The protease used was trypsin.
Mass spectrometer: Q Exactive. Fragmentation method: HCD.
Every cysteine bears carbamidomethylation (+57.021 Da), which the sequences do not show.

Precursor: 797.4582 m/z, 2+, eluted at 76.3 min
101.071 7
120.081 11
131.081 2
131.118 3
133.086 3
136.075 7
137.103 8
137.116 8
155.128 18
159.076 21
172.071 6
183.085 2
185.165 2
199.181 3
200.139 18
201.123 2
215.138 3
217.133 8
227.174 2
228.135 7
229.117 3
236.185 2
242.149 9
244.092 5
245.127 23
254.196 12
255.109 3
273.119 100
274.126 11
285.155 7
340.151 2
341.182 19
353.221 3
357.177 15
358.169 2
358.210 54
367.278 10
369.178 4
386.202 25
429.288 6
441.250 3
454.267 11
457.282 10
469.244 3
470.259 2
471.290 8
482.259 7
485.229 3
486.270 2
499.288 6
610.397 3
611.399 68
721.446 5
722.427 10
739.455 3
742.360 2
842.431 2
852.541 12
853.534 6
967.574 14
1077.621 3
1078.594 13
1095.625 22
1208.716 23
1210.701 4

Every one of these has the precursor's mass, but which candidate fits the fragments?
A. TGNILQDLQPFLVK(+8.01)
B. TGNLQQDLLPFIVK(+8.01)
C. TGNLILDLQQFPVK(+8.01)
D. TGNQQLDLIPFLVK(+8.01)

TGNILQDLQPFLVK(+8.01), labeled A. Matched b and y ions: 13 for A, 8 for B, 8 for C and 6 for D.

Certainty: 99%
Peak assignments:
101.071	immonium Q
120.081	immonium F
131.081	a2
137.116	y1-18
155.128	y1
159.076	b2
172.071	internal-GN
199.181	internal-IL-28
200.139	internal-NI-28
201.123	internal-DL-28
227.174	internal-IL
228.135	internal-NI
229.117	internal-DL
236.185	y2-18
242.149	internal-LQ
244.092	internal-QD
245.127	a3
254.196	y2
255.109	b3-18
273.119	b3
285.155	internal-GNI
357.177	internal-LQD
358.210	a4
367.278	y3
369.178	b4-17
386.202	b4
457.282	internal-PFLV
470.259	internal-ILQD
471.290	a5
482.259	b5-17
486.270	internal-LQPF
499.288	b5
611.399	y5
722.427	y6-17
739.455	y6
852.541	y7
967.574	y8
1077.621	y9-18
1078.594	y9-17
1095.625	y9
1208.716	y10